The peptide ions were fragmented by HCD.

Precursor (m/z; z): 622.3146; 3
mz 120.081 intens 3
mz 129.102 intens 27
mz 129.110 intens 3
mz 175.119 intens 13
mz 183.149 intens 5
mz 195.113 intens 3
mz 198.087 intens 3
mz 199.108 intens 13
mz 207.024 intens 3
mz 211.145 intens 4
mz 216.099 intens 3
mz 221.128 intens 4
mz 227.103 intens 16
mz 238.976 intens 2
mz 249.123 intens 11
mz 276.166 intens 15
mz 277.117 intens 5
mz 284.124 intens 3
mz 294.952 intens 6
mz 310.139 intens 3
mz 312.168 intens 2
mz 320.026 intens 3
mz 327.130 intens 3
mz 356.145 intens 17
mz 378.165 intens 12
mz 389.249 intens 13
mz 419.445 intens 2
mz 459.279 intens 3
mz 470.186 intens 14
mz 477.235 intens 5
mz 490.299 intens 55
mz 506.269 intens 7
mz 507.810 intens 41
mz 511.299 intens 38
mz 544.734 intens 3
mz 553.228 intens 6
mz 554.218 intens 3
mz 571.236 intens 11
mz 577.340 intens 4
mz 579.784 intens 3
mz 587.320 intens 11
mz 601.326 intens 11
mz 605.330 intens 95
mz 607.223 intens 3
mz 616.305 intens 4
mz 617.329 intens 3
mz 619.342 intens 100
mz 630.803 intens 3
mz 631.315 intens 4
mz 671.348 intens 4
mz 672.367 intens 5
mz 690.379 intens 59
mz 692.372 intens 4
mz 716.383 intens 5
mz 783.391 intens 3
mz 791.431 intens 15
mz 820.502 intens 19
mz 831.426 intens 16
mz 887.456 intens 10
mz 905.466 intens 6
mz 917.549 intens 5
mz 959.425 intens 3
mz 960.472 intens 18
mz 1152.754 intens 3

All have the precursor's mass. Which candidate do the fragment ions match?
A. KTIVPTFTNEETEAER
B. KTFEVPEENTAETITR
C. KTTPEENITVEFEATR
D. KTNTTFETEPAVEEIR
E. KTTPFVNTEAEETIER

KTFEVPEENTAETITR, choice B. Matched b and y ion counts: 1 for A, 13 for B, 2 for C, 2 for D and 1 for E.

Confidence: 0.99
Fragment matches:
120.08,imm F
175.12,y1
198.09,NT-H2O internal
199.11,PE-CO internal
216.10,NT internal
221.13,TF-CO internal
227.10,PE internal
249.12,TF internal
276.17,y2
277.12,FE internal
356.15,PEE internal
378.17,TFE internal
389.25,y3
470.19,PEEN internal
477.24,TFEV internal
490.30,y4
506.27,b4
571.24,PEENT internal
577.34,a5
587.32,b5-H2O
601.33,y5-H2O
605.33,b5
616.31,p-H2O+++
619.34,y5
630.80,y11++
672.37,y6-H2O
690.38,y6
791.43,y7
831.43,b7
887.46,y8-H2O
905.47,y8
960.47,b8